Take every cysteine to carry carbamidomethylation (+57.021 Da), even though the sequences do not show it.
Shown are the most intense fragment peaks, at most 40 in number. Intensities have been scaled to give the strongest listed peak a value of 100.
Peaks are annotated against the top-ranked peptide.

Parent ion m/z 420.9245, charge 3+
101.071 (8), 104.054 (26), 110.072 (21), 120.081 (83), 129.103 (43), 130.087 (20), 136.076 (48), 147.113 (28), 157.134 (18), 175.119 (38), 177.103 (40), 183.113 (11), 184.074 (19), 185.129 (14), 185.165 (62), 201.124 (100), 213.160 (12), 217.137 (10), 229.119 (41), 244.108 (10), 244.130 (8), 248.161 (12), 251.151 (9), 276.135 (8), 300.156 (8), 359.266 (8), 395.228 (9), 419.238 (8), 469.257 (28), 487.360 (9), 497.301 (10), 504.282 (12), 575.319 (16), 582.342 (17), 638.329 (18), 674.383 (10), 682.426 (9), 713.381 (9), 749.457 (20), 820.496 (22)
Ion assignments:
- 147.113: y1 +K
- 359.266: y3 +LV
- 487.360: y4 +K
- 749.457: y6 +FD
- 820.496: y7 +A
- 213.160: b2 +VI
- 129.103: y1-H2O
- 130.087: y1-NH3
- 185.165: a2
- 300.156: int DLA
- 504.282: int FDKL
- 120.081: imm(F)
Putative peptide: VIDLAFDKLVK
Est. probability: 0.99
Modifications: none | Formula: C60H101N13O16 | Precursor mass error: +2.2 ppm | Matched intensity: 36% | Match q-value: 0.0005 | Protein's organism: Neurospora crassa

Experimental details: Sample organism: Neurospora crassa. The sample: strain: FGSC 2489; genotype: wild type; medium: Vogel's salts, pre-grown on 2% sucrose; treatment: D-xylose; dose: 2 mM; time: 2 minute. The protease here was trypsin. The spectra were recorded on Q Exactive.